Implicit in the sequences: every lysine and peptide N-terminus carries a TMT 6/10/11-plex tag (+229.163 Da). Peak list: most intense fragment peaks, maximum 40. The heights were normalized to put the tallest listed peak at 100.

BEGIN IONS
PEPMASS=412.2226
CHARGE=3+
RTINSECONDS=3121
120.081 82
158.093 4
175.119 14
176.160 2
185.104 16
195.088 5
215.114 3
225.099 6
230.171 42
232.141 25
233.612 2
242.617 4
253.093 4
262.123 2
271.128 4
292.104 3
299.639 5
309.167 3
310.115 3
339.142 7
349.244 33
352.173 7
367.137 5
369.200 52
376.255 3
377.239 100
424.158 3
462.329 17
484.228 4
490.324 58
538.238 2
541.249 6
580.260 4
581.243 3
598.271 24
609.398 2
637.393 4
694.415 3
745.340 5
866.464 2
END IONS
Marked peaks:
y1 +R: 175.119
y2 +G: 232.141
y3 +H: 369.200
y3++: 185.104
y4 +D: 484.228
y4++: 242.617
y5 +G: 541.249
y5++: 271.128
y6 +G: 598.271
y6++: 299.639
y7 +F: 745.340
b1 +F: 377.239
b2 +L: 490.324
b3 +F: 637.393
b4 +G: 694.415
b6 +GD: 866.464
y1-NH3: 158.093
y2-NH3: 215.114
y3-NH3: 352.173
y4-H2O++: 233.612
y5-H2O++: 262.123
y6-H2O: 580.260
y6-NH3: 581.243
a1: 349.244
a2: 462.329
a3: 609.398
int HG: 195.088
int DH-CO: 225.099
int DH: 253.093
int GDH: 310.115
int GGDH: 367.137
immonium F: 120.081
intact tag: 230.171
Proposed peptides:
- FLFGGDHGR (confidence 99%)
Precursor error: +0.2 ppm; Backbone bonds with an ion: 8 of 8; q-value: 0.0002; Precursor neutral mass: 1233.646 Da

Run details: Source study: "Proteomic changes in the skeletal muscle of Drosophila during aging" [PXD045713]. The sample was prepared from Drosophila melanogaster. Recorded for this sample: run type: fraction series; strain: w1118; material: thorax (skeletal muscle), male; mixed conditions: age 1 week and 8 weeks; fraction: 13. The digestion used trypsin. MS instrument: Orbitrap Fusion | fragmentation: HCD.